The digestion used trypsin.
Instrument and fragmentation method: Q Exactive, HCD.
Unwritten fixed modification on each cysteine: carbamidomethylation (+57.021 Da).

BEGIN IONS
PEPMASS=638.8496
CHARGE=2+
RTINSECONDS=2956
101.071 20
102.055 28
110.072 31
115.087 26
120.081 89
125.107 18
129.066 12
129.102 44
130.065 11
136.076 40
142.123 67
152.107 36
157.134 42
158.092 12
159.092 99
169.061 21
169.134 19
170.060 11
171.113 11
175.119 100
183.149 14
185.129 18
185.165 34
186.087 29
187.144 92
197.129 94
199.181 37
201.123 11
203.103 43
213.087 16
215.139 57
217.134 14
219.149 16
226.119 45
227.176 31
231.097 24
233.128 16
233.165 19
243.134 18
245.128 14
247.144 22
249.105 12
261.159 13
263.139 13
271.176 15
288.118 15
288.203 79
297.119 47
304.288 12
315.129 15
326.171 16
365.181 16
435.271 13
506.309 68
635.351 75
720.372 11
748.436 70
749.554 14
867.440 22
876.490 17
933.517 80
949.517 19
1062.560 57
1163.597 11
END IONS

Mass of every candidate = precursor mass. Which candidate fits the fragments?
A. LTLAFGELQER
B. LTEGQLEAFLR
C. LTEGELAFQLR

B; LTEGQLEAFLR.

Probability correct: 99%
Ion assignments: 175.119 [y_1], 288.203 [y_2], 435.271 [y_3], 506.309 [y_4], 635.351 [y_5], 748.436 [y_6], 876.490 [y_7], 933.517 [y_8], 1062.560 [y_9], 1163.597 [y_10], 215.139 [b_2], 158.092 [y_1-NH3], 271.176 [y_2-NH3], 197.129 [b_2-H2O], 326.171 [b_3-H2O], 187.144 [a_2], 186.087 [int GQ], 203.103 [int TE-CO], 213.087 [int TE-H2O], 231.097 [int TE], 233.165 [int FL-CO], 243.134 [int LE], 261.159 [int FL], 288.118 [int TEG], 297.119 [int EGQ-H2O], 315.129 [int EGQ], 101.071 [Q immonium], 102.055 [E immonium], 120.081 [F immonium]